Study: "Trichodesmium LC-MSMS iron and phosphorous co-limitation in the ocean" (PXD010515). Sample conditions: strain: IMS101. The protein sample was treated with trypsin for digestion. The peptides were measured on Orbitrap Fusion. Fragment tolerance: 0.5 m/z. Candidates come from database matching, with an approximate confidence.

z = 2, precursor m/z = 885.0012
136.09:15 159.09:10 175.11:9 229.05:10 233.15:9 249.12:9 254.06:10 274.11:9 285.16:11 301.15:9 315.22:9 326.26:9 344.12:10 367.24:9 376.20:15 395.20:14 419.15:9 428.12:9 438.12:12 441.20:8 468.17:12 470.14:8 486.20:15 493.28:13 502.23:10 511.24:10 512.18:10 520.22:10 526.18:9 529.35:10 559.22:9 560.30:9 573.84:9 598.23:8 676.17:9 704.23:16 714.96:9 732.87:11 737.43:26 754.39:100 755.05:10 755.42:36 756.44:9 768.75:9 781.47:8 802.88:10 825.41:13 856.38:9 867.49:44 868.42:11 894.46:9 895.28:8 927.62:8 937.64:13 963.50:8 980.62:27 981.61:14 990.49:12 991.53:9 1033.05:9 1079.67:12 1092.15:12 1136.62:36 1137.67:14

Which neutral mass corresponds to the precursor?
1767.988 Da, obtained as 2 × (m/z − 1.00728).

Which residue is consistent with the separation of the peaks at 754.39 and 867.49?
The difference is 113.10, which corresponds to leucine or isoleucine (L/I), residue mass 113.08.

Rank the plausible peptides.
FIDSGLGVILPPSLANR 99%

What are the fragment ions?
m/z 754.39: y7
m/z 867.49: y8
m/z 1136.62: y11
m/z 980.62: y9
m/z 737.43: y7-17
m/z 376.20: b3
m/z 981.61: y9 iso1
m/z 1137.67: y11 iso1
m/z 1079.67: y10
m/z 868.42: y8 iso1
m/z 502.23: b5-18
m/z 520.22: b5
m/z 755.05: y15^2
m/z 233.15: a2
m/z 560.30: y5
m/z 175.11: y1

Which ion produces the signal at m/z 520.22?
For m/z 520.22, the assignment is b5: the first 5 residues (FIDSG), charge 1+.